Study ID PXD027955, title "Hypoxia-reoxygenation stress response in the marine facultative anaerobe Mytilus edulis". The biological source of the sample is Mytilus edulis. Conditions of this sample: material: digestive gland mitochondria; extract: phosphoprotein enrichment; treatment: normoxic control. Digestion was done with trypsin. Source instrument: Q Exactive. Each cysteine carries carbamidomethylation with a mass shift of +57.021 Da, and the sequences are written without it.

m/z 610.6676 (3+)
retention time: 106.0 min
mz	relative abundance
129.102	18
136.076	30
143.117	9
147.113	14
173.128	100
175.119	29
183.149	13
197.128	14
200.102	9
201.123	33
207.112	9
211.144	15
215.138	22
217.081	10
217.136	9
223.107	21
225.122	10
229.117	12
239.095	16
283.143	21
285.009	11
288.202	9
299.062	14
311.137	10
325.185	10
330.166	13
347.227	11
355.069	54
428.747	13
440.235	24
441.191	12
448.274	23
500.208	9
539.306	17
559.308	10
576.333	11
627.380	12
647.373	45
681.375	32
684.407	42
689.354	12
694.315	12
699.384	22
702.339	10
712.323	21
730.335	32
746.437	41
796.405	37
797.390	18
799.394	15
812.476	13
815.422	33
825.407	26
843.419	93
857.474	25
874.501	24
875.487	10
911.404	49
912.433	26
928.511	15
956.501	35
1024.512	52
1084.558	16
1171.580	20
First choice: EIDRDTLIQVAQTSLK (prob. 99%)
Molecular formula: C78H136N22O28; Calculated mass: 1828.9894 Da; Matched intensity: 39%; From protein: CCT6 (MEDL_17464, A0A8S3R0A9); Order taken from the database: E1-T6, S14-L15
Assigned peaks: 147.113 (y1), 347.227 (y3), 448.274 (y4), 576.333 (y5), 647.373 (y6), 746.437 (y7), 874.501 (y8), 730.335 (b6), 843.419 (b7), 956.501 (b8), 1084.558 (b9), 129.102 (y1-H2O), 559.308 (y5-NH3), 857.474 (y8-NH3), 428.747 (y8-H2O^2+), 225.122 (b2-H2O), 712.323 (b6-H2O), 825.407 (b7-H2O), 215.138 (a2), 330.166 (a3), 702.339 (a6), 815.422 (a7), 928.511 (a8)
Probably co-isolated: TVELDTFLDDAAVQHR (3+), giving 175.119 (y1), 201.123 (b2), 440.235 (y3), 539.306 (y4), 681.375 (y6), 796.405 (y7), 1024.512 (y9), 1171.580 (y10)